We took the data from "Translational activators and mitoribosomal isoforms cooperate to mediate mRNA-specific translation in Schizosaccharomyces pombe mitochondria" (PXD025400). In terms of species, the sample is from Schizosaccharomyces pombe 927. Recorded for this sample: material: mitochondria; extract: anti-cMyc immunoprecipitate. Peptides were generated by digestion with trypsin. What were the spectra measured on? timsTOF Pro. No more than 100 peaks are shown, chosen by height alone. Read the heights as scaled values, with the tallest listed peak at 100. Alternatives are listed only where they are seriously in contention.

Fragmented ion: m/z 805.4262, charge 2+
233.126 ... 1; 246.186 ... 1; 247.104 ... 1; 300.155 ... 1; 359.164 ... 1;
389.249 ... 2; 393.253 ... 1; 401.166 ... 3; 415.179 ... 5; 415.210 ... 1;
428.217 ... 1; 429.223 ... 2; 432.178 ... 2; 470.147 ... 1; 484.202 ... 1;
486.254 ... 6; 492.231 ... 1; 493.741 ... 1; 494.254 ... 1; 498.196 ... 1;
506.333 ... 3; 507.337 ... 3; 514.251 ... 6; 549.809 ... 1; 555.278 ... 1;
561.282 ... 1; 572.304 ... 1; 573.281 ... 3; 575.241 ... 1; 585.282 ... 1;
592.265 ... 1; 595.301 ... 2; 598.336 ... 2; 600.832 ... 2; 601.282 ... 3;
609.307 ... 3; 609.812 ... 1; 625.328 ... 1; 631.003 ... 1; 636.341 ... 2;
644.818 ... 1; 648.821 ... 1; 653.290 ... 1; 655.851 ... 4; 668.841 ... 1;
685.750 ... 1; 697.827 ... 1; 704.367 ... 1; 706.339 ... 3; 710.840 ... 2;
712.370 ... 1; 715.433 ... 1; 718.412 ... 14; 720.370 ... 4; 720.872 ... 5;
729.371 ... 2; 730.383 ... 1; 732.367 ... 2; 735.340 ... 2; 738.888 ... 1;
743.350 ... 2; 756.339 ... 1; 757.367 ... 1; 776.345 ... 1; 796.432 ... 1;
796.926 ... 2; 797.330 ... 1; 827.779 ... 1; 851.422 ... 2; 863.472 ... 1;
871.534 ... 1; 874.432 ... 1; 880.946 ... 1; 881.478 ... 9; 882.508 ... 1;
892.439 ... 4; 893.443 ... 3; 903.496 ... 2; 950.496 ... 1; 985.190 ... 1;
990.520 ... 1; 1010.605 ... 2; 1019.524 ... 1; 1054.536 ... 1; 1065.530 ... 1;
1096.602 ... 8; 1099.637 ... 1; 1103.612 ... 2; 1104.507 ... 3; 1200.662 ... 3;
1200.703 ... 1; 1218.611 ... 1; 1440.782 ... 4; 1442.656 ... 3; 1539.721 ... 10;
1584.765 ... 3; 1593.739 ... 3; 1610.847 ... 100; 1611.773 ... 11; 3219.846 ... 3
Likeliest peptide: GLEDVSKYPDLFVK, probability 0.99
Formula: C75H116N16O23; Matched intensity: 30%; Taxon: Schizosaccharomyces pombe; Residues the ladder does not order: G1-L2, P9-D10, F12-V13
Explained peaks: y3 = 393.253, y4 = 506.333, y6 = 718.412, y7 = 881.478, y9 = 1096.602, y10++ = 598.336, y11++ = 655.851, y12++ = 720.370, b3 = 300.155, b4 = 415.179, b5 = 514.251, b6 = 601.282, b7 = 729.371, b8 = 892.439, b10 = 1104.507, b11++ = 609.307, b13++ = 732.367, y7-H2O = 863.472, b8-H2O = 874.432, b9-H2O++ = 486.254, p-H2O++ = 796.432, p-NH3++ = 796.926, int PDLFV = 572.304, b11++ iso1 = 609.812, y12++ iso1 = 720.872, b8 iso1 = 893.443